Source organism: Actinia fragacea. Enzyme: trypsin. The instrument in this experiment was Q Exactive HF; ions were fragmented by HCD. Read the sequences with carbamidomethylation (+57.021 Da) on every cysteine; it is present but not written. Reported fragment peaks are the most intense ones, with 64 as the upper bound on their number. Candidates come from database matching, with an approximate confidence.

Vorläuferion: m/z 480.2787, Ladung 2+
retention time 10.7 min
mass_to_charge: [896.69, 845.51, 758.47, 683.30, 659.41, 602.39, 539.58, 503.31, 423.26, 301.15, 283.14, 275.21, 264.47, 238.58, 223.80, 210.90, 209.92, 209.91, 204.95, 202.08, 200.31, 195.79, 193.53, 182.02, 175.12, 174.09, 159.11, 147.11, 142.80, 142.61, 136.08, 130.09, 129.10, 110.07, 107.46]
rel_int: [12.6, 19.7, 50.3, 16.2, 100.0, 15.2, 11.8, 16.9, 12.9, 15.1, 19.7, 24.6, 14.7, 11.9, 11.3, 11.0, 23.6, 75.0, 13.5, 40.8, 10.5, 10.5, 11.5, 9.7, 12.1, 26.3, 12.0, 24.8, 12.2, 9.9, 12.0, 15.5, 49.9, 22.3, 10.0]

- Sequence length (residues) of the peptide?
  Number of residues: 9.

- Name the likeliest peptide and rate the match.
  NSVGVLDKK - 0.99

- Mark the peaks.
  129.10 y1-H2O
130.09 y1-NH3
147.11 y1
174.09 a2
202.08 b2
275.21 y2
283.14 b3-H2O
301.15 b3
423.26 y8(2+)
503.31 y4
602.39 y5
659.41 y6
758.47 y7
845.51 y8

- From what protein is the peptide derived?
  Uncharacterized protein LOC116306312 (LOC116306312, A0A6P8J3P4, Actinia tenebrosa), residues 529 to 537 (shared; other genes: 1).

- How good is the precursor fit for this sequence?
  Since the calculated m/z is 480.2796, the error works out to -2.0 ppm.